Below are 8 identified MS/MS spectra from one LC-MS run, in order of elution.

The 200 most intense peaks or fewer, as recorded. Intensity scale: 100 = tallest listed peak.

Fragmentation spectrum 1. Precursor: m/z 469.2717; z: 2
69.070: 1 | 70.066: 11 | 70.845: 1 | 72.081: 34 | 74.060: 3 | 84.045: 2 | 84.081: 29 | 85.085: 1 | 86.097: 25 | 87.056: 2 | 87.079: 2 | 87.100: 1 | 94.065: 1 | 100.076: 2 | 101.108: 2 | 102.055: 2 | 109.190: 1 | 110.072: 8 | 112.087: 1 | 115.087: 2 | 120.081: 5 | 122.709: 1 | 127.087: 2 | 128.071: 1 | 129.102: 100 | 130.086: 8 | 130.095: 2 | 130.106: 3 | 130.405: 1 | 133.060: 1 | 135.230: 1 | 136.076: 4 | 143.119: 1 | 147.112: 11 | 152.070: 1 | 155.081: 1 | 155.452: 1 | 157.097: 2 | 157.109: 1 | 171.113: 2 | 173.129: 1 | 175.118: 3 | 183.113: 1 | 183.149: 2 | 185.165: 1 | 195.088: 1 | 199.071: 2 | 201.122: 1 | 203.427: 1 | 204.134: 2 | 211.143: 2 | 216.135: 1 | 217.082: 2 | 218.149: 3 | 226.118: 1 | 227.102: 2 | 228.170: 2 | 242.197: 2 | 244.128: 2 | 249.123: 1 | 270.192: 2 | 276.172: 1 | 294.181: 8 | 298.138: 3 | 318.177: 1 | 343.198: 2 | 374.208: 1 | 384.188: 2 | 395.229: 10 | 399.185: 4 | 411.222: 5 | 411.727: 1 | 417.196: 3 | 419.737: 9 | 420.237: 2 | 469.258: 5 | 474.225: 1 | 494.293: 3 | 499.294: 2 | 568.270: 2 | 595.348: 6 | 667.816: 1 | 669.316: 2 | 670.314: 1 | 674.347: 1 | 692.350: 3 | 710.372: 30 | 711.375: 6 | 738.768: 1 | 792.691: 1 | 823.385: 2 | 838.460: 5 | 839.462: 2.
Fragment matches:
147.112 y1
294.181 y2
395.229 y3
494.293 y4
595.348 y5
710.372 y6
838.460 y7
419.737 y7++
228.170 b2
343.198 b3
129.102 y1-H2O
130.086 y1-NH3
276.172 y2-H2O
411.222 y7-NH3++
211.143 b2-NH3
417.196 int(DTVT)
72.081 imm V
74.060 imm T
84.081 imm K-NH3
101.108 imm K
120.081 imm F
85.085 imm K-NH3 iso1
130.106 y1-H2O iso1
411.727 y7-NH3++ iso1
420.237 y7++ iso1
711.375 y6 iso1
839.462 y7 iso1
Call: VKDTVTFK
Conf.: high
Intensity explained: 66%
Species: Pseudoramibacter alactolyticus
Precursor neutral mass: 936.529 Da

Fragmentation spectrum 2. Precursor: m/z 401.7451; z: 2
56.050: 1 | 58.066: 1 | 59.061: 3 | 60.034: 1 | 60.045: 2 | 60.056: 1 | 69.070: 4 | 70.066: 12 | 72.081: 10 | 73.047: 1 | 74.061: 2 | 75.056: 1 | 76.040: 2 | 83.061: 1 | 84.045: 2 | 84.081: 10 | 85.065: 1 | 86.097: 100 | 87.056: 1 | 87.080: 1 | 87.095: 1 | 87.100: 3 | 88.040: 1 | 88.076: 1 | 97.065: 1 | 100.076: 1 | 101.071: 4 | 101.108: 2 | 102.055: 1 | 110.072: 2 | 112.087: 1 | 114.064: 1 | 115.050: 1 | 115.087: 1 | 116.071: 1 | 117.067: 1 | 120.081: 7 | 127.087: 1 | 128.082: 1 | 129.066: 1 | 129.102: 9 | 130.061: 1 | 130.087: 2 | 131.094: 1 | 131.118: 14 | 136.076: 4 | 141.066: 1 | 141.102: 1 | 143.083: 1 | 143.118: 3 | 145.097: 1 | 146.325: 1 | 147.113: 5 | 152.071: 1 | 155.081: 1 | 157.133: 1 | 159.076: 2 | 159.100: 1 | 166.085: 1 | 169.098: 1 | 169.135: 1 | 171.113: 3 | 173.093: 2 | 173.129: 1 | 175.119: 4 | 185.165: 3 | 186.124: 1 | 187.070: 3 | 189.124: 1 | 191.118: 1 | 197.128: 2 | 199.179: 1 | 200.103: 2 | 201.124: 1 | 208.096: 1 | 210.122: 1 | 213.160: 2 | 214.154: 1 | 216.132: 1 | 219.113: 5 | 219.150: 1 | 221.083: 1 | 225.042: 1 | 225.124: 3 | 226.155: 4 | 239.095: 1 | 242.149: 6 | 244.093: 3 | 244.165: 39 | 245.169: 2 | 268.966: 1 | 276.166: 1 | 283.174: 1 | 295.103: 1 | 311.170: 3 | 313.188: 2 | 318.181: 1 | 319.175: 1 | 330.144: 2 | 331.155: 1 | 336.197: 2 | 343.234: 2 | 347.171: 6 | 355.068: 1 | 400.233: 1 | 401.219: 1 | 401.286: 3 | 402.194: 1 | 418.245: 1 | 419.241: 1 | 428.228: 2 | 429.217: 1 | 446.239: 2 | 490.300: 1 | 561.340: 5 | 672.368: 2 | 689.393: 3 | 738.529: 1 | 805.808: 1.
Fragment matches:
147.113 y1
244.165 y2
343.234 y3
490.300 y4
561.340 y5
689.393 y6
242.149 b2
313.188 b3
129.102 y1-H2O
130.087 y1-NH3
226.155 y2-H2O
672.368 y6-NH3
225.124 b2-NH3
214.154 a2
169.135 int(VP-CO)
191.118 int(AF-CO)
197.128 int(VP)
200.103 int(QA)
219.113 int(AF)
318.181 int(AFV)
347.171 int(QAF)
446.239 int(QAFV)
70.066 imm P
72.081 imm V
84.045 imm Q-NH3
84.081 imm K-NH3
86.097 imm L/I
101.071 imm Q
101.108 imm K
120.081 imm F
245.169 y2 iso1
Call: IQAFVPK
Conf.: high
Intensity explained: 67%
Species: Pseudoramibacter alactolyticus
Precursor neutral mass: 801.476 Da

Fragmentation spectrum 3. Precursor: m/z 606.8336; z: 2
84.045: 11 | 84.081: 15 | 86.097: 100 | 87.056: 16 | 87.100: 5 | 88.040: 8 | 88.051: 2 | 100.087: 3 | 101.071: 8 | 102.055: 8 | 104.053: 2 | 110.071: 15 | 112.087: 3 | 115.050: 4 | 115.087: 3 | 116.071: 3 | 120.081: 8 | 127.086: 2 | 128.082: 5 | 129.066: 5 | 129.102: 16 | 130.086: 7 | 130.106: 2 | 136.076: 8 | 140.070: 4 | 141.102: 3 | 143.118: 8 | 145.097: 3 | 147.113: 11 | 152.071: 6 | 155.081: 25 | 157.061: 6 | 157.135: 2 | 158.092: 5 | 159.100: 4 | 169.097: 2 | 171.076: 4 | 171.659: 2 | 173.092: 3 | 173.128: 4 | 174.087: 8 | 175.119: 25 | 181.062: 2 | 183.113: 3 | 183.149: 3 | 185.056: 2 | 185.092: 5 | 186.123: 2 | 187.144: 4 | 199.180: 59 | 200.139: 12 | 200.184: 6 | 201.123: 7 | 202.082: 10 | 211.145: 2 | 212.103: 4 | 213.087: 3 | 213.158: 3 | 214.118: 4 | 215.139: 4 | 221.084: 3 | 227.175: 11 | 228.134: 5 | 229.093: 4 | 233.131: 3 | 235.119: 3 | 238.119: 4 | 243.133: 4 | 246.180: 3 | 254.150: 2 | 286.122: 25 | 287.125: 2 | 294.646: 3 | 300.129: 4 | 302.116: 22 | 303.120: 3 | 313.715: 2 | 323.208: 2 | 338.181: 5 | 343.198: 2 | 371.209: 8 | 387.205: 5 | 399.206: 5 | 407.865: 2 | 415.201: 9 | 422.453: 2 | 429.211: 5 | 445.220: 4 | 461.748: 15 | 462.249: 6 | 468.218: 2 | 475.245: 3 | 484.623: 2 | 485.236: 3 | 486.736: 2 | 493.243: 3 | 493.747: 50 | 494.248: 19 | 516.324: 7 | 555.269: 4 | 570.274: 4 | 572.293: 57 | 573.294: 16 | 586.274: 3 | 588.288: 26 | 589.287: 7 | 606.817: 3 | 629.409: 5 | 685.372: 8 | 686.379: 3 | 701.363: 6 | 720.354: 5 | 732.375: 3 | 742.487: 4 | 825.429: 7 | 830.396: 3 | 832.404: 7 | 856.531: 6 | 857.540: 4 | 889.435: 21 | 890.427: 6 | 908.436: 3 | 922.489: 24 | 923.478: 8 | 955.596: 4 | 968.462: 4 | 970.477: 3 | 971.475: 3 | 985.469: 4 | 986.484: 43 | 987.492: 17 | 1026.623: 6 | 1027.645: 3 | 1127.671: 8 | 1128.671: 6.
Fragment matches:
175.119 y1
338.181 y2
475.245 y3
572.293 y4
685.372 y5
832.404 y6
889.435 y7
445.220 y7++
986.484 y8
493.747 y8++
227.175 b2
158.092 y1-NH3
555.269 y4-NH3
922.489 y8-CH4SO
461.748 y8-CH4SO++
485.236 y8-NH3++
199.180 a2
127.086 int(PG-CO)
155.081 int(PG)
183.149 int(IP-CO)
211.145 int(IP)
235.119 int(PH)
302.116 int(PGM(+15.99))
415.201 int(IPGM(+15.99))
86.097 imm L/I
104.053 imm M
110.071 imm H
112.087 imm R-NH3
136.076 imm Y
87.100 imm L/I iso1
200.184 a2 iso1
303.120 int(PGM(+15.99)) iso1
462.249 y8-CH4SO++ iso1
494.248 y8++ iso1
573.294 y4 iso1
686.379 y5 iso1
987.492 y8 iso1
Call: IIPGM(+15.99)IPHYR
Conf.: high
Intensity explained: 54%
Species: Pseudoramibacter alactolyticus
Precursor neutral mass: 1211.653 Da

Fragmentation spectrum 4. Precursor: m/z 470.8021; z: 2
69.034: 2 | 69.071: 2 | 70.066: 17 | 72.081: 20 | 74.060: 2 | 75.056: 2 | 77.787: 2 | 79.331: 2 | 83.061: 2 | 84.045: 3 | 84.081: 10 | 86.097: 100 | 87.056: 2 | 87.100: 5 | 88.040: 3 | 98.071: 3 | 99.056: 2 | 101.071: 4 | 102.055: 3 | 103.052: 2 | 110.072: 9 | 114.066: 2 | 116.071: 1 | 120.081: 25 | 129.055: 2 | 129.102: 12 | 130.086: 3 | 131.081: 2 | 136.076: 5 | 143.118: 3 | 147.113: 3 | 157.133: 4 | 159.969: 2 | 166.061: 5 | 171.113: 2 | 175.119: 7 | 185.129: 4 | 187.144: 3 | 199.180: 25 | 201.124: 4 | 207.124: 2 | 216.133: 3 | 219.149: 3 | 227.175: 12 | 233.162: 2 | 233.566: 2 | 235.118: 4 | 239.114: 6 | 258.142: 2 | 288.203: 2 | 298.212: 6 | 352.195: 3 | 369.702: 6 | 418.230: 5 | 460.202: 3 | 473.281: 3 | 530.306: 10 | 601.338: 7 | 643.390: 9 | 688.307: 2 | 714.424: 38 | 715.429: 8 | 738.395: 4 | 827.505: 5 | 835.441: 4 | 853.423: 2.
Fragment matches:
175.119 y1
288.203 y2
530.306 y4
643.390 y5
714.424 y6
827.505 y7
227.175 b2
298.212 b3
199.180 a2
157.133 int(LA-CO)
185.129 int(LA)
84.045 imm Q-NH3
86.097 imm L/I
87.056 imm N
101.071 imm Q
87.100 imm L/I iso1
715.429 y6 iso1
Call: LLALNQLR
Conf.: high
Intensity explained: 53%
Species: Pseudoramibacter alactolyticus
Precursor neutral mass: 939.590 Da

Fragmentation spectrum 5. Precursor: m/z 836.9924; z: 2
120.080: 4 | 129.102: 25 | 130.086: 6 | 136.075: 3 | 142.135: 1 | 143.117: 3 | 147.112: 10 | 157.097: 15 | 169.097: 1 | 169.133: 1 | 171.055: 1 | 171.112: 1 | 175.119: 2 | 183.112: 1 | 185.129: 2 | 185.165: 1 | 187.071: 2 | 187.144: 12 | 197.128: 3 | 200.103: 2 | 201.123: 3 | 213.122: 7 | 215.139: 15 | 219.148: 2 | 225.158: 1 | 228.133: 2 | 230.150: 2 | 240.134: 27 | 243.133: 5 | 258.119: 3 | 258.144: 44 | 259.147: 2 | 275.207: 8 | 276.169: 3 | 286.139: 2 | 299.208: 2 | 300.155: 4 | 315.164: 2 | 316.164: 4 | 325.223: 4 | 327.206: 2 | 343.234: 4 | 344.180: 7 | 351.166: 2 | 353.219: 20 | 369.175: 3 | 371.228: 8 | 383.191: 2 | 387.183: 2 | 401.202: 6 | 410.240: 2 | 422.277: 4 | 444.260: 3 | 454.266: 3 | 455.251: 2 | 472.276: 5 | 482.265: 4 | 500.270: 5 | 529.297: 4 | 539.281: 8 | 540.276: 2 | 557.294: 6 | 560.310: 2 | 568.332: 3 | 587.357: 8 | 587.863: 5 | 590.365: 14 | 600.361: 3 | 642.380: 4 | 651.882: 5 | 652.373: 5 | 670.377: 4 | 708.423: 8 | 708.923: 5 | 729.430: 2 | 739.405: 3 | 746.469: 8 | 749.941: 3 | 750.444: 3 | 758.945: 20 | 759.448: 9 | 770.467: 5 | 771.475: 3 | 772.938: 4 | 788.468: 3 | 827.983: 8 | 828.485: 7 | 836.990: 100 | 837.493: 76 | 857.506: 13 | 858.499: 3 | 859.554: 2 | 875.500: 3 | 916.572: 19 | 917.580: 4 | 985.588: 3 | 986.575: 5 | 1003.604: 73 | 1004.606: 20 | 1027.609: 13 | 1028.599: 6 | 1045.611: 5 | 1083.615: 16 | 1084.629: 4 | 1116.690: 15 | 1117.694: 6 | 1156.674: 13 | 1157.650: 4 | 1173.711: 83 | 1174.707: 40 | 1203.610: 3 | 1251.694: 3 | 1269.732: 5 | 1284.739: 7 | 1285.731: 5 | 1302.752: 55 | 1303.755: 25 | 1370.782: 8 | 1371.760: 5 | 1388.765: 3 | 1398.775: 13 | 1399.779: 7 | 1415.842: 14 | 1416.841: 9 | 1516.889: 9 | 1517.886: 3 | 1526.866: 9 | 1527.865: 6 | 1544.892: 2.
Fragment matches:
147.112 y1
275.207 y2
422.277 y3
590.365 y5
746.469 y6
859.554 y7
916.572 y8
1003.604 y9
1116.690 y10
1173.711 y11
587.357 y11++
1302.752 y12
651.882 y12++
1415.842 y13
708.423 y13++
1516.889 y14
758.945 y14++
157.097 b2
258.144 b3
371.228 b4
500.270 b5
557.294 b6
670.377 b7
1083.615 b11
1251.694 b13
1398.775 b14
1526.866 b15
130.086 y1-NH3
985.588 y9-H2O
986.575 y9-NH3
1156.674 y11-NH3
1284.739 y12-H2O
749.941 y14-H2O++
240.134 b3-H2O
353.219 b4-H2O
482.265 b5-H2O
539.281 b6-H2O
652.373 b7-H2O
739.405 b8-H2O
129.102 a2
230.150 a3
343.234 a4
472.276 a5
529.297 a6
642.380 a7
1370.782 a14
827.983 precursor-H2O++
836.990 precursor++
143.117 int(GI-CO)
169.097 int(PA)
171.112 int(GI)
183.112 int(VT-H2O)
187.071 int(EG)
187.144 int(TL-CO)
197.128 int(TL-H2O)
201.123 int(VT)
215.139 int(TL)
243.133 int(LE)
276.169 int(FK)
300.155 int(LEG)
315.164 int(GISG)
316.164 int(PAF)
344.180 int(TLE)
401.202 int(TLEG)
444.260 int(PAFK)
120.080 imm F
259.147 b3 iso1
587.863 y11++ iso1
708.923 y13++ iso1
750.444 y14-H2O++ iso1
759.448 y14++ iso1
828.485 precursor-H2O++ iso1
837.493 precursor++ iso1
917.580 y8 iso1
1004.606 y9 iso1
1117.694 y10 iso1
1174.707 y11 iso1
1303.755 y12 iso1
1399.779 b14 iso1
1416.841 y13 iso1
1517.886 y14 iso1
1527.865 b15 iso1
Call: GVTLEGISGLRPAFKK
Conf.: high
Intensity explained: 87%
Species: Pseudoramibacter alactolyticus
Precursor neutral mass: 1671.970 Da

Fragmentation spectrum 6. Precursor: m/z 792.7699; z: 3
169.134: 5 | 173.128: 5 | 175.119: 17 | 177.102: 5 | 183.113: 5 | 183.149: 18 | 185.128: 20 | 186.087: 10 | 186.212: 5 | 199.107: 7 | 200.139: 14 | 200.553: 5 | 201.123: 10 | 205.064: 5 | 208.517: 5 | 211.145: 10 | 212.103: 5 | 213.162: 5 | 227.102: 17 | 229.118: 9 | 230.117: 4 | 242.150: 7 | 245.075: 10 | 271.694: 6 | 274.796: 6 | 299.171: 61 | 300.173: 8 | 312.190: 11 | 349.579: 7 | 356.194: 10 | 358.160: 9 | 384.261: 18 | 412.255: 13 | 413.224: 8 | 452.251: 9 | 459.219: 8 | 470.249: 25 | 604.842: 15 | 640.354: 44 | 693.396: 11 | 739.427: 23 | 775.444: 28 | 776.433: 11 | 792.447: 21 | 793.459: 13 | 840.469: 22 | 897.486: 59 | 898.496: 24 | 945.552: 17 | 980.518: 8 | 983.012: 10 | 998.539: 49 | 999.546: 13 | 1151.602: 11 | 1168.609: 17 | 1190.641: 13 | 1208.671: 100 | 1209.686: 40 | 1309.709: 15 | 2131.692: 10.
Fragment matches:
175.119 y1
413.224 y3
470.249 y4
640.354 y6
739.427 y7
840.469 y8
897.486 y9
998.539 y10
1208.671 y12
604.842 y12++
1309.709 y13
983.012 y19++
185.128 b2
299.171 b3
412.255 b4
1168.609 b11
980.518 y10-H2O
1190.641 y12-H2O
693.396 b7-NH3
1151.602 b11-NH3
384.261 a4
173.128 int(TV-CO)
183.113 int(TV-H2O)
183.149 int(PL-CO)
186.087 int(AN)
199.107 int(TP)
201.123 int(TV)
211.145 int(PL)
229.118 int(LD)
242.150 int(LQ)
245.075 int(DE)
312.190 int(TPL)
356.194 int(NLQ)
358.160 int(LDE)
300.173 b3 iso1
898.496 y9 iso1
999.546 y10 iso1
Call: LANLQGILDETPLTGTVGIGHTR
Conf.: high
Intensity explained: 74%
Species: Pseudoramibacter alactolyticus
Precursor neutral mass: 2375.288 Da

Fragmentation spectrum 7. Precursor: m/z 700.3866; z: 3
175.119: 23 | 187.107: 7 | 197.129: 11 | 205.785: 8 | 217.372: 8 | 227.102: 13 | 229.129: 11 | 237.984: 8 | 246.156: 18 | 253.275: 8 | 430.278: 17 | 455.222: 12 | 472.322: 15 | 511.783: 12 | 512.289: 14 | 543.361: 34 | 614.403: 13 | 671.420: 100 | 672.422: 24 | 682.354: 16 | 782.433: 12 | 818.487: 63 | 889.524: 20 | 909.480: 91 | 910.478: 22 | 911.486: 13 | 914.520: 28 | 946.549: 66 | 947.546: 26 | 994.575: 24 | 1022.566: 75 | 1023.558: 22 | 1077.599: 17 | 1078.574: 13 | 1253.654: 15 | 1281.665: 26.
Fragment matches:
175.119 y1
246.156 y2
472.322 y4
543.361 y5
614.403 y6
671.420 y7
818.487 y8
889.524 y9
946.549 y10
1077.599 y11
682.354 b6
909.480 b9
1022.566 b10
511.783 b10++
1281.665 b13
229.129 y2-NH3
187.107 a2
512.289 b10++ iso1
672.422 y7 iso1
910.478 b9 iso1
911.486 b9 iso2
947.546 y10 iso1
Call: DVVRPDVAGLMGAFGAALIAR
Conf.: high
Intensity explained: 78%
Species: Pseudoramibacter alactolyticus
Precursor neutral mass: 2098.138 Da

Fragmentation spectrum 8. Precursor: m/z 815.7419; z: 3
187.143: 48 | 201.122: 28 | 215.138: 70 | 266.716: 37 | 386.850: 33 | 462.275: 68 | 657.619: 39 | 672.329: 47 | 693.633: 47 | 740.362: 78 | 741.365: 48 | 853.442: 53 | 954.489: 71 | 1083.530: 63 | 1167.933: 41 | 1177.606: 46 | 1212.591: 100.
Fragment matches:
462.275 y4
740.362 y6
853.442 y7
954.489 y8
1083.530 y9
1212.591 y10
215.138 b2
201.122 y2-NH3
672.329 b7-H2O
187.143 a2
741.365 y6 iso1
Call: ITIAM(+15.99)GSITDTIEETIDYLMAK
Conf.: fairly high
Intensity explained: 74%
Species: Pseudoramibacter alactolyticus
Precursor neutral mass: 2444.204 Da

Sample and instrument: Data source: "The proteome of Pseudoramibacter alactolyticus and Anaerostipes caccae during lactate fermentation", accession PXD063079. The study covers Anaerostipes caccae and Pseudoramibacter alactolyticus. The sample: material: cells; time: mid-exponential phase. Proteins were digested with trypsin. Mass spectrometer: Q Exactive. Fragmentation method: HCD.